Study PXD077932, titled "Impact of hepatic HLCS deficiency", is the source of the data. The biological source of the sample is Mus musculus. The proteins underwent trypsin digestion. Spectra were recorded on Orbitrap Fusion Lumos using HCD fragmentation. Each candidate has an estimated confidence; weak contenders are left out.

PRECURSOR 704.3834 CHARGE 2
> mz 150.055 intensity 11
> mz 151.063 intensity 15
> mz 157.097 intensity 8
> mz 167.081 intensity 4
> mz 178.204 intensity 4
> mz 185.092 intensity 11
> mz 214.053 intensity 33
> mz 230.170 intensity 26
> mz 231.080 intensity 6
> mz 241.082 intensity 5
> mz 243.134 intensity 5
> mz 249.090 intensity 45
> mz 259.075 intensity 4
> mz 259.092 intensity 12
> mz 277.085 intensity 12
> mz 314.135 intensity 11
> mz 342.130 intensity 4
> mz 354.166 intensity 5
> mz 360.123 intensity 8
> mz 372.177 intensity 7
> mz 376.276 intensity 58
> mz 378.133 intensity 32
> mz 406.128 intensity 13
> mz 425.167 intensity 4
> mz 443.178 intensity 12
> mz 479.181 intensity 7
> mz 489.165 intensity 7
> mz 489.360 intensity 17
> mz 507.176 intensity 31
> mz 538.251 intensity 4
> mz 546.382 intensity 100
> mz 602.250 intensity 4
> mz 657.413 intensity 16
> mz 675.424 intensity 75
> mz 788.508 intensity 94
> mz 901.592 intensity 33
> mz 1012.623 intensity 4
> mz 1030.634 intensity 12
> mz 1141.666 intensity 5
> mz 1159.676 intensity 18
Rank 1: TM[Oxidation]EEILEGLK[TMT6plex]
Confidence in the match: 99%
Chemical formula: C58[13C]4H107N12[15N]O21S
Precursor error: -0.5 ppm
Share of listed intensity explained: 89%
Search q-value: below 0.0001
Protein match: Serine protease inhibitor A3K (Serpina3k, P07759)
Precursor neutral mass: 1406.752 Da
Fragment assignments:
b2-CH4SO	185.092
cleaved tag	230.170
b2-H2O	231.080
internal-EE-H2O	241.082
internal-EI	243.134
b2	249.090
internal-M[Oxidation]E-H2O	259.075
internal-EE	259.092
internal-M[Oxidation]E	277.085
b3-CH4SO	314.135
internal-EEI-H2O	354.166
b3-H2O	360.123
internal-EEI	372.177
y1	376.276
b3	378.133
internal-M[Oxidation]EE	406.128
b4-CH4SO	443.178
a4	479.181
b4-H2O	489.165
y2	489.360
b4	507.176
y3	546.382
b5-H2O	602.250
y4-H2O	657.413
y4	675.424
y5	788.508
y6	901.592
y7-H2O	1012.623
y7	1030.634
y8-H2O	1141.666
y8	1159.676